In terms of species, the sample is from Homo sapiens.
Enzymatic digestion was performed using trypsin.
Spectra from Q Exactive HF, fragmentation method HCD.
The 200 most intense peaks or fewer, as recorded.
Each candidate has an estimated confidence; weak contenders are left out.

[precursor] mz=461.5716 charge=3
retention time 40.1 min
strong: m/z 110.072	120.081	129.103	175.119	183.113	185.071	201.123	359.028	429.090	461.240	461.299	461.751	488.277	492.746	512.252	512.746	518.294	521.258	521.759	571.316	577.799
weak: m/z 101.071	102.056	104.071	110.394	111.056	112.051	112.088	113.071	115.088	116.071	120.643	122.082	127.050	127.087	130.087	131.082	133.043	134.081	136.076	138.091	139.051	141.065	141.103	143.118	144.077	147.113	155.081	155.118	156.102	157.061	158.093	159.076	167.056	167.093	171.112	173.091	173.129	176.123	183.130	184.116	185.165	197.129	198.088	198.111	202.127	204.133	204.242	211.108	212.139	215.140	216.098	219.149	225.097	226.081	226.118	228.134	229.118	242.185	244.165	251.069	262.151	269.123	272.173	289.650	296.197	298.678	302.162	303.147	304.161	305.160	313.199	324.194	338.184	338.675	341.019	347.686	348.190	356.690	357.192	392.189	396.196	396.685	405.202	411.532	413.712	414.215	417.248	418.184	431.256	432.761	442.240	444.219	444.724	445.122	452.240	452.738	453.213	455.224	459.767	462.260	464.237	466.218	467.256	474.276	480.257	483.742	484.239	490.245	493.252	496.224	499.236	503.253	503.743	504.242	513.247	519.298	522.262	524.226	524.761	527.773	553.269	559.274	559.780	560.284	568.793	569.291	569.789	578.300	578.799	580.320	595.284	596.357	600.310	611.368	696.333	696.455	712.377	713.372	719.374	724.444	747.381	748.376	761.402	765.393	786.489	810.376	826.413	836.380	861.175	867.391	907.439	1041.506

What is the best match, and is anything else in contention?
* EVIGGTNH(+57.02)TLER (0.90)

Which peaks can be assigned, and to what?
521.258: y9 2+; 521.759: y9 2+ iso1; 201.123: a2; 175.119: y1; 577.799: y10 2+; 492.746: y8 2+; 512.252: y9-H2O 2+; 512.746: y9-NH3 2+; 110.072: imm H; 518.294: y4; 578.300: y10 2+ iso1; 229.118: b2; 143.118: int(IG-CO); 211.108: b2-H2O; 522.262: y9 2+ iso2; 417.248: y3; 356.690: y5 2+; 569.291: y10-NH3 2+; 493.252: y8 2+ iso1; 464.237: y7 2+; 712.377: y5; 513.247: y9-NH3 2+ iso1; 413.712: y6 2+; 158.093: y1-NH3; 102.056: a1; 112.088: imm R-NH3; 826.413: y6; 304.161: y2; 357.192: y5 2+ iso1; 568.793: y10-H2O 2+; 519.298: y4 iso1; 414.215: y6 2+ iso1; 171.112: int(IG); 405.202: y6-NH3 2+; 176.123: y1 iso1; 159.076: int(GT); 484.239: y8-NH3 2+; 483.742: b9 2+; 202.127: a2 iso1; 131.082: int(GT-CO); 347.686: y5-H2O 2+; 578.799: y10 2+ iso2; 198.088: int(TN-H2O); 1041.506: y9; 569.789: y10-NH3 2+ iso1; 455.224: y7-H2O 2+; 228.134: int(IGG); 216.098: int(TN); 324.194: b3-H2O; 215.140: int(TL); 348.190: y5-H2O 2+ iso1; 141.065: int(GT-H2O); 197.129: int(TL-H2O)

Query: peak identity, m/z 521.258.
m/z 521.258: y9 2+, the last 9 residues (GGTNHTLER), charge 2+.

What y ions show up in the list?
y1, y2, y3, y4, y5, y6, y7, y8, y9 and y10.

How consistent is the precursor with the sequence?
Referenced to the computed m/z of 461.5723, the error is -1.5 ppm.